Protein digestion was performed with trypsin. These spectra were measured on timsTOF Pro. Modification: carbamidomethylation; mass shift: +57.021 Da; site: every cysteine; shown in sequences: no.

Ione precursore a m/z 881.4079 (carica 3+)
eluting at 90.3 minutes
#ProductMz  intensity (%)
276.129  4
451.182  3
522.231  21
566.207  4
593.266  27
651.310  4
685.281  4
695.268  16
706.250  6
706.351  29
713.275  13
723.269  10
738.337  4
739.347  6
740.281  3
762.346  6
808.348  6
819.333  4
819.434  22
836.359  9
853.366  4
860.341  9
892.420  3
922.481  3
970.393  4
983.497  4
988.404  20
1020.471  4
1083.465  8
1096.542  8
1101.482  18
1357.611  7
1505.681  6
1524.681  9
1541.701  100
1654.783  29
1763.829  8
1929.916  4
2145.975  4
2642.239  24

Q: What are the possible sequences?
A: TFDSDFFQLPSTCNYLLASQCK (high, 90%)

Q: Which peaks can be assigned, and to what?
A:
m/z 451.182: b4
m/z 522.231: y4
m/z 566.207: b5
m/z 593.266: y5
m/z 685.281: a6
m/z 695.268: b6-H2O
m/z 706.351: y6
m/z 713.275: b6
m/z 723.269: internal PSTCNY
m/z 762.346: y13-H2O++
m/z 819.434: y7
m/z 860.341: b7
m/z 970.393: b8-H2O
m/z 988.404: b8
m/z 1083.465: b9-H2O
m/z 1096.542: y9
m/z 1101.482: b9
m/z 1357.611: y11
m/z 1524.681: y13-NH3
m/z 1541.701: y13
m/z 1654.783: y14
m/z 1929.916: y16

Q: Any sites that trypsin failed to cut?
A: Count: 0.

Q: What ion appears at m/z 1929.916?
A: The signal at m/z 1929.916 is annotated y16: the last 16 residues (FQLPSTCNYLLASQCK), charge 1+.